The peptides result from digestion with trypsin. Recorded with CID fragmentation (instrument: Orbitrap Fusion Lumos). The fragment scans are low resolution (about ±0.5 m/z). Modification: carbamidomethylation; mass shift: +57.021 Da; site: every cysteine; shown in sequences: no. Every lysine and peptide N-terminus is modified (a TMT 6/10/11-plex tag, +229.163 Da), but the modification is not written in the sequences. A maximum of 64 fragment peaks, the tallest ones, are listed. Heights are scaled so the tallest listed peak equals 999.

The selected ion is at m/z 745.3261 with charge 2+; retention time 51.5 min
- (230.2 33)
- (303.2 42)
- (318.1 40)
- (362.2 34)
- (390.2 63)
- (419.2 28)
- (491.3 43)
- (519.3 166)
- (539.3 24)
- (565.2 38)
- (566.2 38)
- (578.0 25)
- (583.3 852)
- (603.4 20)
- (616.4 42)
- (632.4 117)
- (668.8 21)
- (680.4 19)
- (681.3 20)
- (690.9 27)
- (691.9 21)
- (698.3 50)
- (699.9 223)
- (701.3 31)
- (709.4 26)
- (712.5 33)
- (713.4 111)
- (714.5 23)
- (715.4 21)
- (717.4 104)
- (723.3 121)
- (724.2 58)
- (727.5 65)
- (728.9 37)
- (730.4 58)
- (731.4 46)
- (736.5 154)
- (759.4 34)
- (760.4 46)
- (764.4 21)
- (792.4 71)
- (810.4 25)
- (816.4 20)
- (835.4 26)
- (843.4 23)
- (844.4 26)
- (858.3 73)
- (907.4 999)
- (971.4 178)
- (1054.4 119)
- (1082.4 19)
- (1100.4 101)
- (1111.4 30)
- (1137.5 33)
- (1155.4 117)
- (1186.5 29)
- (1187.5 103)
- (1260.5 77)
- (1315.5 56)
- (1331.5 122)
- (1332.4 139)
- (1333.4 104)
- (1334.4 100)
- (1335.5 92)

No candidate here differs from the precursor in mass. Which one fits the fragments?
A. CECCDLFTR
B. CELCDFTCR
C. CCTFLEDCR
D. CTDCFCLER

B, CELCDFTCR.

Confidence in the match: 0.99
Peak annotations:
- y4, 583.3
- y5, 698.3
- y6, 858.3
- y7, 971.4
- y8, 1100.4
- b1, 390.2
- b2, 519.3
- b3, 632.4
- b4, 792.4
- b5, 907.4
- b6, 1054.4
- b7, 1155.4
- b8, 1315.5
- y2-17, 318.1
- y3-17, 419.2
- y4-18, 565.2
- y4-17, 566.2
- y5-18, 680.4
- y5-17, 681.3
- y8-18, 1082.4
- b7-18, 1137.5
- a1, 362.2
- a2, 491.3
- a4, 764.4
- parent-18^2+, 736.5